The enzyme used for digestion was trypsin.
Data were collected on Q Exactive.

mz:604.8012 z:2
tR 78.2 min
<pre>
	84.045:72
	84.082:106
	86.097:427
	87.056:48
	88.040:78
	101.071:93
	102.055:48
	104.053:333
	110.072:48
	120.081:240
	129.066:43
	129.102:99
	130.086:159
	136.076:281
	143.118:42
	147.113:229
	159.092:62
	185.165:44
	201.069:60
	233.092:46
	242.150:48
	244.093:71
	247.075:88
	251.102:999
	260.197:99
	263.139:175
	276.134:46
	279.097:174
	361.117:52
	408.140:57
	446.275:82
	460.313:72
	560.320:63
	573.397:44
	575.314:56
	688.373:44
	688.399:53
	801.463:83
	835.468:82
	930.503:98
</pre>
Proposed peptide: DYELQNWIK, probability 99%
Theoretical neutral mass: 1207.5873 Da
Bonds covered: 7 of 8
Measured neutral mass: 1207.588 Da
Stretches of unproven order: D1-Y2
What each peak is: 84.045: imm. E-H2O; 84.082: imm. K-NH3; 86.097: imm. L/I; 87.056: imm. N; 88.040: a(1); 101.071: imm. Q; 102.055: imm. E; 129.102: y(1)-H2O; 130.086: y(1)-NH3; 136.076: imm. Y; 147.113: y(1); 159.092: imm. W; 242.150: int LQ; 251.102: a(2); 260.197: y(2); 279.097: b(2); 408.140: b(3); 446.275: y(3); 560.320: y(4); 688.373: y(5); 801.463: y(6); 930.503: y(7)